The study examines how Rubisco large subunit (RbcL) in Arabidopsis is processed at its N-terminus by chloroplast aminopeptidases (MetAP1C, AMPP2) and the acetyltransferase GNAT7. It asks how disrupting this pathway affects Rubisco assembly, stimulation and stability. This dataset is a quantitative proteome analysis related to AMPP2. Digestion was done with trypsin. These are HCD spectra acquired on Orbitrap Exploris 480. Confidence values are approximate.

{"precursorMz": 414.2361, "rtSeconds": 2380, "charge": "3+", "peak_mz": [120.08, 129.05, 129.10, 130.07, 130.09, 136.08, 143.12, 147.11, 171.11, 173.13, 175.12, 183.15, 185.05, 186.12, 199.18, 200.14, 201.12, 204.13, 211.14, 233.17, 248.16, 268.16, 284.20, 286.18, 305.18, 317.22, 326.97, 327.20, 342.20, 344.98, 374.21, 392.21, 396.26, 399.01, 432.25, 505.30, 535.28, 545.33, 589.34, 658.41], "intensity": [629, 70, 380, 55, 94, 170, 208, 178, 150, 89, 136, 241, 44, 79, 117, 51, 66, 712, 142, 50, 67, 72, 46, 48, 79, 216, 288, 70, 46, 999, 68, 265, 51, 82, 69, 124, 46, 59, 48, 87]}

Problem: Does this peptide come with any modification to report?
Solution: No reportable modification.

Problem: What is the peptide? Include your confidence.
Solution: AKEFLFISGTK, high, 99%

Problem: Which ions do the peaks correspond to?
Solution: 120.08 imm(F); 129.10 y1-H2O; 130.09 y1-NH3; 147.11 y1; 200.14 b2; 248.16 y2; 305.18 y3; 392.21 y4; 505.30 y5; 589.34 b5

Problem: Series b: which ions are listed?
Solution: b2 and b5.

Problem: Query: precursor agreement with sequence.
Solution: m/z calculated: 414.2361. Resulting error: +0.1 ppm.